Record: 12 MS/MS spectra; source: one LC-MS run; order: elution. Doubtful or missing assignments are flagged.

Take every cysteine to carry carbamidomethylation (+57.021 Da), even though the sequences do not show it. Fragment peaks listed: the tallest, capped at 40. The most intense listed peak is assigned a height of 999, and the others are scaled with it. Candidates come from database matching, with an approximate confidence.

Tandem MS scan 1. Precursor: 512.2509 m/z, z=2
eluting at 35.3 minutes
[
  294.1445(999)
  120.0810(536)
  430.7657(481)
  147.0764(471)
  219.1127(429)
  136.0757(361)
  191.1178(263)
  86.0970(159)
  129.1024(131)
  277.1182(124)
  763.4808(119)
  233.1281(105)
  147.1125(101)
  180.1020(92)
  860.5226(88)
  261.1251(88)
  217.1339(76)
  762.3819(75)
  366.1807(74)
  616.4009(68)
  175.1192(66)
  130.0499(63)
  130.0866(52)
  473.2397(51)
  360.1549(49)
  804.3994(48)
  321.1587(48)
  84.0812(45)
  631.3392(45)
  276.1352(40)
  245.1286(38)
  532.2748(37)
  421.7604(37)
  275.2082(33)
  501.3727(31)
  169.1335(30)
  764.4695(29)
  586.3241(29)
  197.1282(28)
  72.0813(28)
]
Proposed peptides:
1. LM[+15.9949]MVELDR selected as M+1 0.30
2. something unlisted 0.70
Peak identities: y1 = 175.1192, y4 = 532.2748, y5 = 631.3392, y6 = 762.3819, b2 = 261.1251, b2-CH4SO = 197.1282, a2 = 233.1281, imm(V) = 72.0813, imm(L/I) = 86.0970

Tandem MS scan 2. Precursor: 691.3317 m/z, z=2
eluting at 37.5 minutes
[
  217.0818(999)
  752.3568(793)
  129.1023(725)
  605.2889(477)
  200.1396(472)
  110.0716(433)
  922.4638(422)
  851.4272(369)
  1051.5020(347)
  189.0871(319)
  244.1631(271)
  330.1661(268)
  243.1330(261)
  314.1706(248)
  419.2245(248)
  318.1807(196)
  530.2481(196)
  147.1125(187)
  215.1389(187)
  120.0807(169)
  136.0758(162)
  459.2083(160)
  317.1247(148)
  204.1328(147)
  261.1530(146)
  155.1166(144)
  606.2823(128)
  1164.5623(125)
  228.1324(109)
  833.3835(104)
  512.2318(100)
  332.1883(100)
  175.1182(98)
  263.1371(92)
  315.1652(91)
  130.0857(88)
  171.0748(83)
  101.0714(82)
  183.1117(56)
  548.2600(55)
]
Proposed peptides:
1. SEIEAVFGESQGK selected as M+1 0.90
Peak identities: y1 = 147.1125, y2 = 204.1328, y3 = 332.1883, y4 = 419.2245, y6 = 605.2889, y7 = 752.3568, y8 = 851.4272, y9 = 922.4638, y10 = 1051.5020, b2 = 217.0818, b3 = 330.1661, b4 = 459.2083, b5 = 530.2481, y1-H2O = 129.1023, y1-NH3 = 130.0857, y3-NH3 = 315.1652, b5-H2O = 512.2318, a2 = 189.0871, int(EI-CO) = 215.1389, int(EI) = 243.1330, int(IEA) = 314.1706, int(AVF) = 318.1807, imm(Q) = 101.0714, imm(F) = 120.0807

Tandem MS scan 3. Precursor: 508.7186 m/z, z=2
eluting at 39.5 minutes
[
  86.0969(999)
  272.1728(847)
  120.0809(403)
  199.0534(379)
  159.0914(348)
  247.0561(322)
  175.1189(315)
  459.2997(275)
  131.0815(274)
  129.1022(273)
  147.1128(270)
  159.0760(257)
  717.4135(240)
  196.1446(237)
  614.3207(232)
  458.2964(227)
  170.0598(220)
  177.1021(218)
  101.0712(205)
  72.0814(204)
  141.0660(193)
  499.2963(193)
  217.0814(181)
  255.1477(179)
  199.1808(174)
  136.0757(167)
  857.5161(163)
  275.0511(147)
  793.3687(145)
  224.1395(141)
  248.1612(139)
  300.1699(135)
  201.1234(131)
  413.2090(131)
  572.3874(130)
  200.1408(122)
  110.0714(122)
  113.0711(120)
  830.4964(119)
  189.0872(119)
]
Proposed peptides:
1. CMQ[-17.0265]DNLPR 0.60
2. something unlisted 0.40
Peak identities: y1 = 175.1189, y2 = 272.1728, y4 = 499.2963, y5 = 614.3207, y2-NH3 = 255.1477, imm(L/I) = 86.0969

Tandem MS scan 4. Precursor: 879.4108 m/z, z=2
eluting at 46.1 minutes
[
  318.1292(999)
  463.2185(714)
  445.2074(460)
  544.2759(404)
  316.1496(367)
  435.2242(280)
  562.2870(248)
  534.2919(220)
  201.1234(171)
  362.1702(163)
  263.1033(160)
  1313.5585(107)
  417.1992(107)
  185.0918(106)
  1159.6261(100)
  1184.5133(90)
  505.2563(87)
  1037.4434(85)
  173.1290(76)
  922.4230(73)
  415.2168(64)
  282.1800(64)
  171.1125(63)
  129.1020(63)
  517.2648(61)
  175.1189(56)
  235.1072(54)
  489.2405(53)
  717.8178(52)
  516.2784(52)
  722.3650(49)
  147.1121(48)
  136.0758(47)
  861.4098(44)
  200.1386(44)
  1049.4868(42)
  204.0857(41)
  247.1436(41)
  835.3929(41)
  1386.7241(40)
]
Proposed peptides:
1. IGSSVEFDSCAVGCLR selected as M+1 0.90
Peak identities: y1 = 175.1189, y4 = 505.2563, y9 = 1037.4434, y10 = 1184.5133, y11 = 1313.5585, b2 = 171.1125, b8 = 835.3929, b9 = 922.4230

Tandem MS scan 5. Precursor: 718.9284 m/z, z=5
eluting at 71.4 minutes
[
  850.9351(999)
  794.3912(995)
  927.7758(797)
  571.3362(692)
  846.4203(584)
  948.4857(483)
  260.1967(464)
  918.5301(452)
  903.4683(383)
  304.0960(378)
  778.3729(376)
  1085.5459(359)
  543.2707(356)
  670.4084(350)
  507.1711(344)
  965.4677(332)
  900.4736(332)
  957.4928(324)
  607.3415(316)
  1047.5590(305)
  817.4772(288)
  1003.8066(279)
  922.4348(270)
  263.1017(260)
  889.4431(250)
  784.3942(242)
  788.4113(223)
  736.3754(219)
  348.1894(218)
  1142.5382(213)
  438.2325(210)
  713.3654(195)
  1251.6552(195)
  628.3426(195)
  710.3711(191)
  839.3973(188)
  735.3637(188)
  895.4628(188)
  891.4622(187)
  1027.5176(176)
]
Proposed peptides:
1. GMDEFDIDEGESSHVDHILFMVHGIGSVCDLK selected as M+2 0.90
Peak identities: y2 = 260.1967, y7 = 778.3729, y8 = 891.4622, y9 = 948.4857, y10 = 1085.5459, y10^2+ = 543.2707, y14^2+ = 788.4113, y21^3+ = 784.3942, y23^3+ = 846.4203, y24^3+ = 889.4431, y25^3+ = 927.7758, y26^3+ = 965.4677, y27^3+ = 1003.8066, b3 = 304.0960, int(DEFD) = 507.1711

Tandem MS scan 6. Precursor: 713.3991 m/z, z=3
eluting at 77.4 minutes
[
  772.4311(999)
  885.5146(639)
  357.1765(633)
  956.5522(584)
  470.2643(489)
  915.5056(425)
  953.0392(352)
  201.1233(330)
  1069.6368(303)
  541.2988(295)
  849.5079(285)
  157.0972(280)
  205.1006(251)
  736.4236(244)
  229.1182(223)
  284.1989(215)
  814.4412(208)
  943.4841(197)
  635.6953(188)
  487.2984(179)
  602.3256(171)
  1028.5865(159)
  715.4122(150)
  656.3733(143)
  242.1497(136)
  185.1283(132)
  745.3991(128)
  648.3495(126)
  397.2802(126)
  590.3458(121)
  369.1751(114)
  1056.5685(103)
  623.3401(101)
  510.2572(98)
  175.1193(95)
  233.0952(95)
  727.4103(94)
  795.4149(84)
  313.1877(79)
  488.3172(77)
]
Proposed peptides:
1. TMPPISDLLLLESATSLAHK selected as M+1 0.90
Peak identities: y6 = 656.3733, y7 = 727.4103, y8 = 814.4412, y9 = 943.4841, y10 = 1056.5685, y18^2+ = 953.0392, y18^3+ = 635.6953, b2 = 233.0952, a2 = 205.1006

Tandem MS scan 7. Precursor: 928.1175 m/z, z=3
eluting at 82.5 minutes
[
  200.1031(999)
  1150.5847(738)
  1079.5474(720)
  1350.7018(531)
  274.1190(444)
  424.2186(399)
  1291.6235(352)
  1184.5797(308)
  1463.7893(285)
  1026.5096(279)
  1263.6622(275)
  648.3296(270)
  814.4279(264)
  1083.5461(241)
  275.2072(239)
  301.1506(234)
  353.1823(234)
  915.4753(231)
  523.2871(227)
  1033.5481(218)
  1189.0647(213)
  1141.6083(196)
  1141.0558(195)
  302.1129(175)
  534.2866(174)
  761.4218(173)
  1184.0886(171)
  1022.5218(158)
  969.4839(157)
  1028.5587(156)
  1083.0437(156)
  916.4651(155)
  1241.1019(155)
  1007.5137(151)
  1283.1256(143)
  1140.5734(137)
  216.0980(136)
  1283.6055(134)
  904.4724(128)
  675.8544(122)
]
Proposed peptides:
1. AQTNSDLNMDDILSLAGNFLNSGDKK selected as M+1 0.99
Peak identities: y2 = 275.2072, y5 = 534.2866, y6 = 648.3296, y7 = 761.4218, y9 = 1022.5218, y10 = 1079.5474, y11 = 1150.5847, y12 = 1263.6622, y13 = 1350.7018, y13^2+ = 675.8544, y14 = 1463.7893, y18^2+ = 969.4839, y19^2+ = 1026.5096, y20^2+ = 1083.0437, y21^2+ = 1140.5734, y22^2+ = 1184.0886, y23^2+ = 1241.1019, y24^2+ = 1291.6235, b2 = 200.1031, b3 = 301.1506, y24-NH3^2+ = 1283.1256, int(TN) = 216.0980, y20^2+ iso1 = 1083.5461

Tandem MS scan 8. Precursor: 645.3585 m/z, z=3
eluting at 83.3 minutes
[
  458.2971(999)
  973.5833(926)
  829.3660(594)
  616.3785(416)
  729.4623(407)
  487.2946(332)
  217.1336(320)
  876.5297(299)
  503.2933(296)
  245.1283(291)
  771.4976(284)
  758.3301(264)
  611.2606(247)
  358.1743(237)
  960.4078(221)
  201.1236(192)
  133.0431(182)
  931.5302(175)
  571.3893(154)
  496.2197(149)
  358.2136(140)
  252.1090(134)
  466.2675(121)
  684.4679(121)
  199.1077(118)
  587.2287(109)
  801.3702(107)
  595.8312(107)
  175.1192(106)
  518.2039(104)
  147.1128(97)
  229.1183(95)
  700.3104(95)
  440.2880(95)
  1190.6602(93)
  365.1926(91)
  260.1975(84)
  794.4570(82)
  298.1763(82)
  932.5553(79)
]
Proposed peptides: unknown

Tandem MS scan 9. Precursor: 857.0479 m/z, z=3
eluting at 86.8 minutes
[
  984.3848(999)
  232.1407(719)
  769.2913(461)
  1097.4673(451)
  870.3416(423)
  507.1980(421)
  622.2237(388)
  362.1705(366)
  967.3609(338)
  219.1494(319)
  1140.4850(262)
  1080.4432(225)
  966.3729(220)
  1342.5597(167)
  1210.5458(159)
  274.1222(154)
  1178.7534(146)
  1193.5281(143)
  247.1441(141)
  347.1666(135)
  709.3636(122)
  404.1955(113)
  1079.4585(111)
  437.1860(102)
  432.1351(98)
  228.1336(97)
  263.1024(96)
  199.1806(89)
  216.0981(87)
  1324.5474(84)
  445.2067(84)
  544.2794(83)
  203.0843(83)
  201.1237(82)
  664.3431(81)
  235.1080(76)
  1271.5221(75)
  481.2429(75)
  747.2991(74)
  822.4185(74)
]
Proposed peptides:
1. VFDFSLSNDDM[+15.9949]ALLNTFDCN[+0.9840]GR selected as M+1 0.70
2. something unlisted 0.30
Peak identities: y2 = 232.1407, y3 = 347.1666, y4 = 507.1980, y5 = 622.2237, y6 = 769.2913, y7 = 870.3416, y8 = 984.3848, y9 = 1097.4673, y10 = 1210.5458, b2 = 247.1441, b3 = 362.1705, b10 = 1140.4850, y8-H2O = 966.3729, y8-NH3 = 967.3609, y9-H2O = 1079.4585, y9-NH3 = 1080.4432, y10-NH3 = 1193.5281, a2 = 219.1494, int(SL) = 201.1237, int(NT) = 216.0981, int(LN) = 228.1336, int(FS) = 235.1080, int(FD) = 263.1024, int(SNDD) = 432.1351

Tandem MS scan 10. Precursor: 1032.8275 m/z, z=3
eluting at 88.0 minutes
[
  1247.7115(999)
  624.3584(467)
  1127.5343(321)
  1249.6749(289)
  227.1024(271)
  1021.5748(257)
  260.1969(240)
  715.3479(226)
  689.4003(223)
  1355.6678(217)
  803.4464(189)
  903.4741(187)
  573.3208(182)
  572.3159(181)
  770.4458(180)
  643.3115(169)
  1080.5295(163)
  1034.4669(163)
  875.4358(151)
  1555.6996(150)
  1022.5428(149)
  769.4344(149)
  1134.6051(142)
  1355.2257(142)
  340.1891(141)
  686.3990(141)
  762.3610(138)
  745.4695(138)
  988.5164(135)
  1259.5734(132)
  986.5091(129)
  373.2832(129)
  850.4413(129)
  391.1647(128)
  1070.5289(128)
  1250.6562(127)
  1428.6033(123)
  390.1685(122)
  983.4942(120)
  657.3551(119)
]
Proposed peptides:
1. GDNIPHPNFCFEEGSFPEYIMQILLK selected as M+1 0.60
2. something unlisted 0.40
Peak identities: y2 = 260.1969, y3 = 373.2832, y6 = 745.4695, y10 = 1247.7115, y10^2+ = 624.3584, b12 = 1428.6033, int(PEY) = 390.1685

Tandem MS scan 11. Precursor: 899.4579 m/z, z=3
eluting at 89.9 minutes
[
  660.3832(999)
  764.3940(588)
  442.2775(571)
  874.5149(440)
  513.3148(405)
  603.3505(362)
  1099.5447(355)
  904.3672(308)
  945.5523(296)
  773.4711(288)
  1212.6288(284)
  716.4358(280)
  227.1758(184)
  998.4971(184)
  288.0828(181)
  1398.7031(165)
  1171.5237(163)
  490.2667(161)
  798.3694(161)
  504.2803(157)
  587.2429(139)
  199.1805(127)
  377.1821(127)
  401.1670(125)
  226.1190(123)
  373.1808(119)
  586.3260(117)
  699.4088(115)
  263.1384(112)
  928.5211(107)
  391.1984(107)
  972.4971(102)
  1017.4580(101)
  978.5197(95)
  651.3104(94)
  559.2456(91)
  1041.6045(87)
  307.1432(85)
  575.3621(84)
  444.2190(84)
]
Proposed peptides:
1. SLLFSNLN[+0.9840]EESFSSVLNEILTNPK 0.30
2. SLLFSN[+0.9840]LNEESFSSVLNEILTNPK 0.25
3. something unlisted 0.45
Peak identities for the leading candidate: y8 = 928.5211, y9 = 1041.6045

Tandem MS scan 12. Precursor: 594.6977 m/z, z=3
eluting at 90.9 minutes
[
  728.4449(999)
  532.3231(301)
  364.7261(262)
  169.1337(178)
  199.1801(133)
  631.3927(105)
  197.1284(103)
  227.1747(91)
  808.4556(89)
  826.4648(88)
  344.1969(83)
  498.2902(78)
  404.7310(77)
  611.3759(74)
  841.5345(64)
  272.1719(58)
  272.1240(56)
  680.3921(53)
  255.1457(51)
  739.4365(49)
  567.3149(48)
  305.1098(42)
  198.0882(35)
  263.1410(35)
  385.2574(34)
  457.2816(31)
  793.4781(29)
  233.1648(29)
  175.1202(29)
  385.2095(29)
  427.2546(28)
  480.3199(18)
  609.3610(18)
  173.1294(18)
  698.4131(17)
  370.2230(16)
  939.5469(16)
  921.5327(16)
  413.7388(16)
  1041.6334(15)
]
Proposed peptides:
1. LLAEALQSLIPVFIPR selected as M+2 0.99
Peak identities: y1 = 175.1202, y2 = 272.1719, y3 = 385.2574, y4 = 532.3231, y5 = 631.3927, y6 = 728.4449, y6^2+ = 364.7261, y7 = 841.5345, y9 = 1041.6334, b2 = 227.1747, b4 = 427.2546, b5 = 498.2902, b6 = 611.3759, b7 = 739.4365, b8 = 826.4648, b9 = 939.5469, y2-NH3 = 255.1457, b8-H2O = 808.4556, b9-H2O = 921.5327, a2 = 199.1801, int(PV-CO) = 169.1337, int(PV) = 197.1284, int(AEA) = 272.1240, int(PVF) = 344.1969, int(LAEA) = 385.2095, int(IPVF) = 457.2816

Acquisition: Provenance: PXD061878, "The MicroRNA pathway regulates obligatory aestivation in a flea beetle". Biological source: Psylliodes chrysocephalus. Sample conditions: material: whole body, adult females (pool of 4). The peptides result from digestion with trypsin. MS instrument: Q Exactive | fragmentation: HCD.